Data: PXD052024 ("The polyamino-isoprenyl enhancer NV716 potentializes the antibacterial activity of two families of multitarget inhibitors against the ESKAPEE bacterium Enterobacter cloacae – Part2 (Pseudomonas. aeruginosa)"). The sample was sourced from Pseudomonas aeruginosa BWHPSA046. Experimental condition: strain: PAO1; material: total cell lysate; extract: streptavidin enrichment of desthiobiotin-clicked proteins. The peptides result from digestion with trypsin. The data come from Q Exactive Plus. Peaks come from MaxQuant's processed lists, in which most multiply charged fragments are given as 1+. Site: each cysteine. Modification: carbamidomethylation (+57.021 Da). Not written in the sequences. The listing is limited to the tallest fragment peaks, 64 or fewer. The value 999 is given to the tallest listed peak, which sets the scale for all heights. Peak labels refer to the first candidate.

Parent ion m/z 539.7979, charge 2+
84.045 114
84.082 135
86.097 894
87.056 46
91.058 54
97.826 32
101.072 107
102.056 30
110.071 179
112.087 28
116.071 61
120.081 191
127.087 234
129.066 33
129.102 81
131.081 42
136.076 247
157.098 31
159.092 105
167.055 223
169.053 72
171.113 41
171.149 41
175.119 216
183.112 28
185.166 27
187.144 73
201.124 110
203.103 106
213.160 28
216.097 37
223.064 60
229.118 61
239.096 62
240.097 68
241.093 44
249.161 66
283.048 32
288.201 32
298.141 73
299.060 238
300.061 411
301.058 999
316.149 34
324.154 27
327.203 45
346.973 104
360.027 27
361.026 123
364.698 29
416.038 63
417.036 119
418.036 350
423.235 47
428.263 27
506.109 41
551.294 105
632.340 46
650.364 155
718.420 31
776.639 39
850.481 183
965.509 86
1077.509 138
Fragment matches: 175.12 = y1 | 423.24 = y3 | 551.29 = y4 | 650.36 = y5 | 850.48 = y7 | 965.51 = y8 | 229.12 = b2 | 316.15 = b3 | 298.14 = b3-18 | 201.12 = a2 | 84.05 = imm. Q-17 | 86.10 = imm. L/I | 101.07 = imm. Q | 112.09 = imm. R-17 | 120.08 = imm. F
Potential peptides:
- LDSLVQTFR	99%
Error: -0.6 ppm
Matched intensity: 32%
Bond coverage: 7 of 8
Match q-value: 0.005
Measured neutral mass: 1077.581 Da
Residues the ladder does not order: T7-F8